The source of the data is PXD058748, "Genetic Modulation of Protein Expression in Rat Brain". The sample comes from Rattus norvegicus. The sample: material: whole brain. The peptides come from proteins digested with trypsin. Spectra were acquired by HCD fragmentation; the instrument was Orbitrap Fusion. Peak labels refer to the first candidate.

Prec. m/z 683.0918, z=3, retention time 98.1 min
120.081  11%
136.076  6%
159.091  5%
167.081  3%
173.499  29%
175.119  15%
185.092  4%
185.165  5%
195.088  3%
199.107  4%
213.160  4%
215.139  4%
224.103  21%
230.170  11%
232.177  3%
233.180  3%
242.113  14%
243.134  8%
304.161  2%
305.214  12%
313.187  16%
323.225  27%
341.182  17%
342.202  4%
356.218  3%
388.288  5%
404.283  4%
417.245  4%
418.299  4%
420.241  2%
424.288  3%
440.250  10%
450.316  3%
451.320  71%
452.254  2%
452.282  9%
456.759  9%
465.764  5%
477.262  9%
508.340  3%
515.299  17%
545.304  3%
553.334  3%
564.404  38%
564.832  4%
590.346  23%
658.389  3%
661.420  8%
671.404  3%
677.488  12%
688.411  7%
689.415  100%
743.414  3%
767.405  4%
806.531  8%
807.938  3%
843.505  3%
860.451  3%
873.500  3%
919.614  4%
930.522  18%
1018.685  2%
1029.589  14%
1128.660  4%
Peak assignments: 451.320: y1 | 564.404: y2 | 677.488: y3 | 806.531: y4 | 919.614: y5 | 1018.685: y6 | 477.262: b2 | 590.346: b3 | 689.415: b4 | 873.500: b6 | 930.522: b7 | 1029.589: b8 | 1128.660: b9 | 671.404: b4-H2O | 661.420: a4 | 167.081: PS-H2O internal | 185.092: PS internal | 185.165: LV-CO internal | 213.160: LV internal | 215.139: LE-CO internal | 224.103: PSG-H2O internal | 242.113: PSG internal | 243.134: LE internal | 341.182: VPSG internal | 342.202: VLE internal | 356.218: LEL internal | 440.250: PSGVV internal | 553.334: PSGVVL internal | 305.214: tag ion
Suggested sequence: (tmtpro)-GDLVPSGVVLELLK(tmtpro)
Conf.: confident
Modifications: a TMTpro tag on the N-terminus and a TMTpro tag on K14; Elemental formula: C82[13C]14H165N17[15N]4O26; Monoisotopic mass: 2046.2586 Da; Precursor mass error: -2.4 ppm; Matched intensity: 64%; Backbone bonds with an ion: 11 of 13; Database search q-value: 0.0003; Protein's organism: Rattus norvegicus; Measured neutral mass: 2046.254 Da; Stretches of unproven order: G1-D2, P5-S6